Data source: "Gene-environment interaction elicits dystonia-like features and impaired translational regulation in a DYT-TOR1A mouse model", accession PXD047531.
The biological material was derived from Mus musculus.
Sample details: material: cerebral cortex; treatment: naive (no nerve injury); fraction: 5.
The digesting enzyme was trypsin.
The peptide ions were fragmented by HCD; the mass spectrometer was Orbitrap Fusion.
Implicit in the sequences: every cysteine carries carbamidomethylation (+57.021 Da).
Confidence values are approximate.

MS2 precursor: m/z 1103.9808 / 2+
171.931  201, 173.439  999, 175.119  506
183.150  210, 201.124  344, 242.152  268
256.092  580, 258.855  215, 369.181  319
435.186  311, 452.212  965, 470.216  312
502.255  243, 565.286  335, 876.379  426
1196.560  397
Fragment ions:
- b2+, 256.09
- b3+, 369.18
- b4-H2O+, 452.21
- b4+, 470.22
- y8+, 876.38
Candidate sequences:
#1 [Delta:H(2)C(2)]-DNLTLWTSDMQGDGEEQNK | 35%
Measured neutral mass: 2205.947 Da